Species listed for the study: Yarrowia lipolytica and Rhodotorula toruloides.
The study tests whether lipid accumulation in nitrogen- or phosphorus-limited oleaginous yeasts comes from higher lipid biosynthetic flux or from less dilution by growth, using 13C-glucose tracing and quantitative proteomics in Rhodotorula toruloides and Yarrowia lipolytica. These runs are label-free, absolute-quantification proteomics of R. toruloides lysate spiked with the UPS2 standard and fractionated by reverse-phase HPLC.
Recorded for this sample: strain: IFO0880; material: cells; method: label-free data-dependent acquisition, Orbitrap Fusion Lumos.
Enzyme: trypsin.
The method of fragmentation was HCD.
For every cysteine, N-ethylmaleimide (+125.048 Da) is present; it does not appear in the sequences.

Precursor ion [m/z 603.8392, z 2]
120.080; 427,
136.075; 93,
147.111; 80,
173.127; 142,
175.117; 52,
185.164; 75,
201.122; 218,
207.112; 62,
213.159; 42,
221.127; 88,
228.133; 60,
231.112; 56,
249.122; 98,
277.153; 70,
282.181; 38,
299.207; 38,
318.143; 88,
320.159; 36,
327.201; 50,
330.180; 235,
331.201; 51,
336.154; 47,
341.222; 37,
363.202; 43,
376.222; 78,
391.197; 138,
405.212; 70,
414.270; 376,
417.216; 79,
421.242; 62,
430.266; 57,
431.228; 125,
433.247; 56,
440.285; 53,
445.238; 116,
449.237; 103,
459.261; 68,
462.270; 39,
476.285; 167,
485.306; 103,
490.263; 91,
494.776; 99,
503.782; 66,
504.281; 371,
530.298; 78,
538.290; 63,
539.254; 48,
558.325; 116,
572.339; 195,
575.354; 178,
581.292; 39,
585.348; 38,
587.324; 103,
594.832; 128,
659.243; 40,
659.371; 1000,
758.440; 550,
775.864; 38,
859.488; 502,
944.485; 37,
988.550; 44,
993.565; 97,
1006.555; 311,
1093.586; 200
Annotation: [(120.08, "immonium F"), (147.11, "y1"), (173.13, "a2"), (201.12, "b2"), (221.13, "FT-CO internal"), (231.11, "FT-H2O internal"), (249.12, "FT internal"), (299.21, "y3-H2O"), (318.14, "SFT-H2O internal"), (330.18, "b3-H2O"), (336.15, "SFT internal"), (414.27, "y4"), (421.24, "y9-H2O++"), (431.23, "b4-H2O"), (449.24, "b4"), (485.31, "y5"), (494.78, "y10-H2O++"), (503.78, "y10++"), (530.30, "b5-H2O"), (538.29, "y11-H2O++"), (572.34, "y6"), (594.83, "p-H2O++"), (659.37, "y7"), (758.44, "y8"), (859.49, "y9"), (988.55, "y10-H2O"), (1006.56, "y10"), (1093.59, "y11")]
Potential peptides:
1. LSFTVSSAPGLK | confident, 99%
Molecular formula: C55H91N13O17
Precursor mass error: -1.4 ppm
Share of listed intensity explained: 66%
Backbone bonds with an ion: 9 of 11
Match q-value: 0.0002
Neutral mass: 1205.664 Da